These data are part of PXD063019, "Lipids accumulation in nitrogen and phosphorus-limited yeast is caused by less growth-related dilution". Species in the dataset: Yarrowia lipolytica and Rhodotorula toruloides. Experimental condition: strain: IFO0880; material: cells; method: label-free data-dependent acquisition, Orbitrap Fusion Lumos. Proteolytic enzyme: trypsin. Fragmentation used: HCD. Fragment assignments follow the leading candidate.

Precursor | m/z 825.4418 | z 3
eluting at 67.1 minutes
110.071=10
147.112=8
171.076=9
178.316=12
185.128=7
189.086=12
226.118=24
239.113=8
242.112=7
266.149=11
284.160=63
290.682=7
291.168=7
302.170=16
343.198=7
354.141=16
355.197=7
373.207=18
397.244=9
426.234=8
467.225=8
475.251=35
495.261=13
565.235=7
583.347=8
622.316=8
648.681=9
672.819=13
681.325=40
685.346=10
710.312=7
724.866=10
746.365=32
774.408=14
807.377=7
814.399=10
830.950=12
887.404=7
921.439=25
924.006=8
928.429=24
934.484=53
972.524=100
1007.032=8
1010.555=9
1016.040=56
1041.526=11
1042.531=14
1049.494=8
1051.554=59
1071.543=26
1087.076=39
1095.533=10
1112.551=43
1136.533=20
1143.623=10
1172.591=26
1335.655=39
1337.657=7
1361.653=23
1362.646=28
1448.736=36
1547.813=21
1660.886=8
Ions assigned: 147.112 = y1 | 934.484 = y10 | 1071.543 = y11 | 1172.591 = y12 | 1335.655 = y13 | 1448.736 = y14 | 724.866 = y14^2+ | 1547.813 = y15 | 774.408 = y15^2+ | 1660.886 = y16 | 830.950 = y16^2+ | 924.006 = y18^2+ | 972.524 = y19^2+ | 1016.040 = y20^2+ | 1051.554 = y21^2+ | 1087.076 = y22^2+ | 1143.623 = y23^2+ | 189.086 = b2 | 302.170 = b3 | 373.207 = b4 | 1007.032 = y20-H2O^2+ | 171.076 = b2-H2O | 284.160 = b3-H2O | 355.197 = b4-H2O | 426.234 = b5-H2O | 185.128 = internal LA | 239.113 = internal TH | 343.198 = internal LAAS | 397.244 = internal PSVI | 110.071 = immonium H
Peptide call: STLAASPSVIVLYTHPSSSASSIAK
Confidence: 99%
Not ruled out: none
Mods: none
Elemental formula: C109H180N28O37
Precursor error: -1.2 ppm
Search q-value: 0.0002
Protein's organism: Rhodotorula toruloides
Precursor neutral mass: 2473.304 Da
Order not shown by the fragments: S1-T2, S8-V9, P16-A24